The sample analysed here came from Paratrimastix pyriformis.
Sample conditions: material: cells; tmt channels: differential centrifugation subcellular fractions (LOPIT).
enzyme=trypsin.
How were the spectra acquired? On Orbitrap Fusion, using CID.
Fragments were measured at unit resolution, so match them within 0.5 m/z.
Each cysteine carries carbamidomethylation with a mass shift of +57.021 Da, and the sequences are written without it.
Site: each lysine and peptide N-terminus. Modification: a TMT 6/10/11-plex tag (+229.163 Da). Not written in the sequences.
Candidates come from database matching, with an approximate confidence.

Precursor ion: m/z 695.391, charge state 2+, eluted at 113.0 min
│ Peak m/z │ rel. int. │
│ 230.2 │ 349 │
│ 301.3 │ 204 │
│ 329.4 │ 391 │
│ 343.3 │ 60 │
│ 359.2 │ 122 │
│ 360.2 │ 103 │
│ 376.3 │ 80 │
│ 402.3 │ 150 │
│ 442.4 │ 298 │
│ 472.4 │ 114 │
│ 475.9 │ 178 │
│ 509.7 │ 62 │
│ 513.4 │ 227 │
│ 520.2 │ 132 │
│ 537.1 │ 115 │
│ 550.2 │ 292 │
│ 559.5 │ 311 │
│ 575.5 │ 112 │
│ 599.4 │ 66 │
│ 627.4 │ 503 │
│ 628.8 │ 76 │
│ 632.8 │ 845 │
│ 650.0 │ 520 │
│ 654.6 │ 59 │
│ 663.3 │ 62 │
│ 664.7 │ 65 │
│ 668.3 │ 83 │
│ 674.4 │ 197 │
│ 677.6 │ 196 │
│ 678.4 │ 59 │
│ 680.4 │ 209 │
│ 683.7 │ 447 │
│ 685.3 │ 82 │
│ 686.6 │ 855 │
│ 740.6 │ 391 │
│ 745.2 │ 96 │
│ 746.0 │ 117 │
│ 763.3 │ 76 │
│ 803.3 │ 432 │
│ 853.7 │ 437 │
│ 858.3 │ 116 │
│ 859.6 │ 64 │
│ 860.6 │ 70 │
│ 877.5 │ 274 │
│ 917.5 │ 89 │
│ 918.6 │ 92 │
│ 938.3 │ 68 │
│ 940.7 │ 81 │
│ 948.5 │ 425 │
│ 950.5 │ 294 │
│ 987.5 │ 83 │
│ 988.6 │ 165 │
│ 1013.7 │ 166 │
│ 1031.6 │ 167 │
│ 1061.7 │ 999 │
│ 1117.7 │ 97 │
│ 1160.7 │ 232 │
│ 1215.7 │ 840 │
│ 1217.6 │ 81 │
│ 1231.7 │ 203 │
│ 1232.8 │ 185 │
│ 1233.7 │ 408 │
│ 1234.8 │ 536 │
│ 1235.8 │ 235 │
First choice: VLANLLCSDR
Confidence: 0.99
Could also be: none in contention
Protein match: Phospholipase A-2-activating protein (PAPYR_5636, A0ABQ8UKC3)
Location: 693-702
Peak assignments:
1061.7,y9
686.6,precursor-18(2+)
1215.7,b9
627.4,b4
853.7,b6
948.5,y8
329.4,b1
740.6,b5
442.4,b2
877.5,y7
513.4,b3
301.3,a1
1013.7,b7
520.2,y4-17
359.2,y3-18
537.1,y4
763.3,y6
599.4,a4